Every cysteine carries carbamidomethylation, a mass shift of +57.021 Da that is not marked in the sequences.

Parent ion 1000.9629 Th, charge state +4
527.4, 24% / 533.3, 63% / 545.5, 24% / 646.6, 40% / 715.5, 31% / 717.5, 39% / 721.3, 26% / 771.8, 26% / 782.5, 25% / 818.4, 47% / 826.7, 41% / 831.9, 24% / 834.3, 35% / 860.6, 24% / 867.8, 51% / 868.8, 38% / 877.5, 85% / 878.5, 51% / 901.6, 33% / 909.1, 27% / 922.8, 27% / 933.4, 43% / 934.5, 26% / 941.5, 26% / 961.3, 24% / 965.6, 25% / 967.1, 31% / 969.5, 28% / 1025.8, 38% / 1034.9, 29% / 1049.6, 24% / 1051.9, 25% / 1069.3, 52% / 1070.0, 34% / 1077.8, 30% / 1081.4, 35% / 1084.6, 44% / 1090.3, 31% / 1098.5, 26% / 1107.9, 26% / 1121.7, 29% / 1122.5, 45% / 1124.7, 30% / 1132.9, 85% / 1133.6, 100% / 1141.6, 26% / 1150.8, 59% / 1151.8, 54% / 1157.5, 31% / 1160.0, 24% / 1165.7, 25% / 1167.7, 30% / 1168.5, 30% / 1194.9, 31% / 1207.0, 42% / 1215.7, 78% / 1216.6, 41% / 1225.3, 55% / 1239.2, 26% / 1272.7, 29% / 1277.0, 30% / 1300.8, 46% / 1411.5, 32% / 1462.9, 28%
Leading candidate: unknown

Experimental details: The material is from Bos taurus. Sample details: material: follicular fluid extracellular vesicles; setting: small antral follicles 3-6 mm; extract: SDS-PAGE 10 bands, in-gel trypsin digest. Digestion enzyme: trypsin. Data were collected on LTQ Orbitrap Velos. Fragment m/z values are accurate only to about 0.5.